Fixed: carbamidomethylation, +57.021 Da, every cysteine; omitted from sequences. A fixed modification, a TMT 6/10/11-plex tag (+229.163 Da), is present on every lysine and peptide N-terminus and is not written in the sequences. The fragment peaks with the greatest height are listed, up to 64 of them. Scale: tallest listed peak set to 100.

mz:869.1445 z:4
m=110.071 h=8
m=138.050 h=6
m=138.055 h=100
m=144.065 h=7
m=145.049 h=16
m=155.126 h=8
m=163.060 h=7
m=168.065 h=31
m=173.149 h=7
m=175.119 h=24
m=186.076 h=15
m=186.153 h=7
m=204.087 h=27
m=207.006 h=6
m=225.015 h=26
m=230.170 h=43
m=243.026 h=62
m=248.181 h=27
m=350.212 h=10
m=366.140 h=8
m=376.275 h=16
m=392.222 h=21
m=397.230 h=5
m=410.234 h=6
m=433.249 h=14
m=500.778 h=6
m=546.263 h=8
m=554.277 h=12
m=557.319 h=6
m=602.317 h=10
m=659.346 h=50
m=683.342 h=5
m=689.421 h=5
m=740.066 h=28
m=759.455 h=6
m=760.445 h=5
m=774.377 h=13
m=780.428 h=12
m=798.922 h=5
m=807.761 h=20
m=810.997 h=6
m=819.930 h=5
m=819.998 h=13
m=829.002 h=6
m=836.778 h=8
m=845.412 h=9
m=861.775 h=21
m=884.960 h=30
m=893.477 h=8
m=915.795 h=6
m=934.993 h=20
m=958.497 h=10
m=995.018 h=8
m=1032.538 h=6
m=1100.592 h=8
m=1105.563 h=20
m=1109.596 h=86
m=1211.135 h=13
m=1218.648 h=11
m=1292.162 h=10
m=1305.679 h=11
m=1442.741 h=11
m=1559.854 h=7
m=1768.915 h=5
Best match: NHSIFLADINQER plus an N-glycan near 1687 Da; its composition is open, taking the precursor as the M+1 isotope peak
Posterior probability: 90%
Neutral mass: 3472.549 Da
Peaks accounted for: 110.071 is imm H | 138.055 is oxonium HexNAc fragment | 144.065 is oxonium HexNAc fragment | 168.065 is oxonium HexNAc-2H2O | 175.119 is y1 | 186.076 is oxonium HexNAc-H2O | 204.087 is oxonium HexNAc | 230.170 is tag ion | 366.140 is oxonium HexHexNAc | 546.263 is y4 | 659.346 is y5 | 774.377 is y6 | 845.412 is y7 | 893.477 is Y0^2+ | 958.497 is y8 | 995.018 is Y1^2+ | 1105.563 is y9 | 1109.596 is b8-H2O | 1218.648 is y10 | 1305.679 is y11 | 1442.741 is y12

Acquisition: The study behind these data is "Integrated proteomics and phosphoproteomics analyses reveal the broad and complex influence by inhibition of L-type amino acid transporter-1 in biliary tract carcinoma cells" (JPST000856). Taxonomy: Homo sapiens. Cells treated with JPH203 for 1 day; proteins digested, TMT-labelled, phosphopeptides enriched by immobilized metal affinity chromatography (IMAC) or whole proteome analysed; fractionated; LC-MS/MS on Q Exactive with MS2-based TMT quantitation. Sample details: strain: HuCCT1; material: biliary tract cancer cells; extract: IMAC phosphopeptide enrichment. Protein cleavage by trypsin. Mass spectrometer used: Q Exactive.